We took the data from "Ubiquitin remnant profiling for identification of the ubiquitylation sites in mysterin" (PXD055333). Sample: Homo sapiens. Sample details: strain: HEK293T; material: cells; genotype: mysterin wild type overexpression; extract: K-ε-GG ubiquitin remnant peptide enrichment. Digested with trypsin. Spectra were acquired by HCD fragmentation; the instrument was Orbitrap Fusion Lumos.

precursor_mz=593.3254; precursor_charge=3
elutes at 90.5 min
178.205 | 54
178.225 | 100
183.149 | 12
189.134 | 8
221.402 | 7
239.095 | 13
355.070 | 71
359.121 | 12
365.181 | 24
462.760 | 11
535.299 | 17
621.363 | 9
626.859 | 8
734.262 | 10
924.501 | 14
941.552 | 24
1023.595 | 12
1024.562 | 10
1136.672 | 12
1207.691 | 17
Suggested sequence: VDDQIAIVFK[GG]VFNR
Reliability: 90%
Other candidates: none
Mods: a diglycine remnant of ubiquitin on K10
Elemental formula: C81H128N22O23
Precursor error: +1.2 ppm
Explained intensity: 16%
Backbone bonds with an ion: 4 of 13
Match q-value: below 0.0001
Neutral mass: 1776.954 Da
Order not fixed by the main ion series: V1-I5, I7-V8, F9-K10, V11-R14
Peaks accounted for:
178.205 | 54 unknown
178.225 | 100 unknown
183.149 | 12 unknown
189.134 | 8 unknown
221.402 | 7 unknown
239.095 | 13 unknown
355.070 | 71 unknown
359.121 | 12 unknown
365.181 | 24 unknown
462.760 | 11 y6^2
535.299 | 17 y4
621.363 | 9 unknown
626.859 | 8 unknown
734.262 | 10 unknown
924.501 | 14 y6
941.552 | 24 unknown
1023.595 | 12 unknown
1024.562 | 10 unknown
1136.672 | 12 y8
1207.691 | 17 y9